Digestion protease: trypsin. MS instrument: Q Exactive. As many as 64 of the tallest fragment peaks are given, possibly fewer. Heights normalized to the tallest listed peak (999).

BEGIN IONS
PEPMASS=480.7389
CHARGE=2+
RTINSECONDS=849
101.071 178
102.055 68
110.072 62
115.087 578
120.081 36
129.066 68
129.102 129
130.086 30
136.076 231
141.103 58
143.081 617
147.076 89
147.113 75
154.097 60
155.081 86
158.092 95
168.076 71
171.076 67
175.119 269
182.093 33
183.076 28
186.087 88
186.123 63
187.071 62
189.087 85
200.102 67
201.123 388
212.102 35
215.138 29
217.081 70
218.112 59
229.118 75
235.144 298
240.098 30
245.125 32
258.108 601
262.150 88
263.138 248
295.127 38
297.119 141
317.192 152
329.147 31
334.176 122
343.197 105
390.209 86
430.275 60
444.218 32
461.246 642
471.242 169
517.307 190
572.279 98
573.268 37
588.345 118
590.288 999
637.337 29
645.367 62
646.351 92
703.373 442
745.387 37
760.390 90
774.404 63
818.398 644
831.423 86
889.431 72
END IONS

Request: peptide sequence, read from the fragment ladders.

A neutral mass of 959.463 Da follows from the precursor at m/z 480.7389 with charge 2+.

y ions, from the C-terminus, starting at water plus a proton (19.018):
y1 175.119: +156.101 = R
y2 262.150: +87.031 = S
y3 390.209: +128.059 = Q
y4 461.246: +71.037 = A
y5 590.288: +129.042 = E
y6 703.373: +113.085 = L/I
y7 818.398: +115.025 = D
y8 889.431: +71.033 = A
End of the y ladder to MH+: 71.04 = A

The b ladder begins at 1.007 (a proton) and is read from the N-terminus:
b2 143.081: +142.074 = tentatively A + A
b3 258.108: +115.027 = D

Result: AADIEAQSR, 959.467 Da (calculated). Note that the steps do not separate L from I.

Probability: 99%
Interpreted peaks: {"immonium Q": 101.071, "immonium E": 102.055, "a2": 115.087, "b2": 143.081, "y1-NH3": 158.092, "y1": 175.119, "int. AD": 187.071, "int. AQ": 200.102, "int. DI-CO": 201.123, "int. DI": 229.118, "b3-H2O": 240.098, "y2-NH3": 245.125, "b3": 258.108, "y2": 262.150, "int. EAQ": 329.147, "y3": 390.209, "y4-NH3": 444.218, "y4": 461.246, "y5-H2O": 572.279, "y5": 590.288, "y6": 703.373, "y7": 818.398, "y8": 889.431}